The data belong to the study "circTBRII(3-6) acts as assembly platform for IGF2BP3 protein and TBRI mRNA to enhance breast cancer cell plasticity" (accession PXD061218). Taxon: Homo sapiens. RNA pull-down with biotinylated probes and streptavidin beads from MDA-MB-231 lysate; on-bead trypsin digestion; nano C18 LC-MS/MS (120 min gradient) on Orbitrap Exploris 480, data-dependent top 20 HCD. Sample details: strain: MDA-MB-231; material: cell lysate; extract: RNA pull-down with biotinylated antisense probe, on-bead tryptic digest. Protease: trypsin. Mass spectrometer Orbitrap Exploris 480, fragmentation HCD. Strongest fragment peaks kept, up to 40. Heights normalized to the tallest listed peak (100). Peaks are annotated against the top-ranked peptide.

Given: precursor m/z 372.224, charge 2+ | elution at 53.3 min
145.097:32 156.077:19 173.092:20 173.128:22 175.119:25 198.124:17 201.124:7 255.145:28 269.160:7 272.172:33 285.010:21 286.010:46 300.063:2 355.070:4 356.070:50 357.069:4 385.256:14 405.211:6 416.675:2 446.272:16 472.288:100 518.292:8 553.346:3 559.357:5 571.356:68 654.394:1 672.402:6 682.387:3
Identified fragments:
y1	175.119
y2	272.172
y3	385.256
y5	571.356
y6	672.402
b2	173.092
y2-NH3	255.145
y5-H2O	553.346
y6-H2O	654.394
a2	145.097
Possible identities:
1. ATSVLPR, 95%
Modifications: none | Monoisotopic mass: 742.4337 Da | Intensity explained: 40% | Cleavages seen: 5 of 6 | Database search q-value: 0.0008 | From protein: Spermatogenesis-associated protein 7 (SPATA7, Q9P0W8) | Position in protein: 9-15 | Measured neutral mass: 742.433 Da